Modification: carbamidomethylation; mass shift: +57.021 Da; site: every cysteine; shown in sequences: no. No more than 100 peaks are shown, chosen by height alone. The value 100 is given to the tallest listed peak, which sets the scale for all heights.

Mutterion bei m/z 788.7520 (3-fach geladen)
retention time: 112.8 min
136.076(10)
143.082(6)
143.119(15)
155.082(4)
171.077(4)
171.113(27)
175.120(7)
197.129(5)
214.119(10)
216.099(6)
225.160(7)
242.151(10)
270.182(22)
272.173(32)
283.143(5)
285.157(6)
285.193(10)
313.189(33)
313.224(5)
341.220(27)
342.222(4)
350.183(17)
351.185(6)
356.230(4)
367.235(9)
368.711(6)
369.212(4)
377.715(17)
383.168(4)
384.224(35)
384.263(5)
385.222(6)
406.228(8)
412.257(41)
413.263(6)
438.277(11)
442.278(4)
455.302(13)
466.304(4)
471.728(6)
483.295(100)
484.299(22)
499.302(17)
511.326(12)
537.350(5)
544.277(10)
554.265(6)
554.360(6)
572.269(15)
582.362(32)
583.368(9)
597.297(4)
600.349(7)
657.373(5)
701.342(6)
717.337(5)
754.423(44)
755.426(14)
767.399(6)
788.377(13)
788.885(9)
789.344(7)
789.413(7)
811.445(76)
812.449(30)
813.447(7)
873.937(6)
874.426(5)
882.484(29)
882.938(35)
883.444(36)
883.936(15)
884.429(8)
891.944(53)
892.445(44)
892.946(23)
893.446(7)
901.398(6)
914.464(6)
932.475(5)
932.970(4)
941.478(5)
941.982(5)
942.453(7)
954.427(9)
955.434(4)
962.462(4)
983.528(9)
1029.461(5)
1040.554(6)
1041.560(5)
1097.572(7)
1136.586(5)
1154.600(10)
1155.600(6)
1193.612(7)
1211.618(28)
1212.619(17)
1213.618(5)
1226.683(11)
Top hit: AVVAAAVPSSGSGVGGGGTAGPGTGGLPR (99%)
Modified residues: none; Formula: C99H166N32O35; Precursor error: +6.3 ppm; Bond coverage: 20 of 28; Protein match: Mitochondrial import receptor subunit TOM70 (TOMM70, O94826); Location: 10-38; Neutral mass: 2363.234 Da; Residues the ladder does not order: A1-V2, P8-V14, G26-L27
Marked peaks: 143.082 [internal AA], 143.119 [a2], 155.082 [internal GP], 171.113 [b2], 175.120 [y1], 197.129 [internal VP], 214.119 [internal AAA], 216.099 [internal GGT], 242.151 [internal VAA], 270.182 [b3], 272.173 [y2], 283.143 [internal AGPG], 313.189 [internal VAAA], 313.224 [a4], 341.220 [b4], 342.222 [b4 13C], 368.711 [y8-18^2], 369.212 [y8-18^2 13C], 377.715 [y8^2], 384.263 [a5], 406.228 [y9^2], 412.257 [b5], 413.263 [b5 13C], 442.278 [y4], 455.302 [a6], 483.295 [b6], 484.299 [b6 13C], 499.302 [y5], 582.362 [b7], 583.368 [b7 13C], 600.349 [y6], 657.373 [y7], 754.423 [y8], 755.426 [y8 13C], 811.445 [y9], 812.449 [y9 13C], 813.447 [y9 13C2], 882.484 [y10], 882.938 [y22-18^2], 883.444 [y22-18^2 13C], 891.944 [y22^2], 892.445 [y22^2 13C], 892.946 [y22^2 13C2], 893.446 [y22^2 13C3], 932.475 [y23-18^2], 932.970 [y23-18^2 13C], 941.478 [y23^2], 941.982 [y23^2 13C], 983.528 [y11], 1040.554 [y12], 1041.560 [y12 13C], 1097.572 [y13], 1136.586 [y14-18], 1154.600 [y14], 1155.600 [y14 13C], 1193.612 [y15-18], 1211.618 [y15], 1212.619 [y15 13C], 1213.618 [y15 13C2]

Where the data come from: Source species: Homo sapiens. Conditions of this sample: material: colorectal tissue, microdissected cells (FFPE); clinical group: cancer. Fragmented using HCD.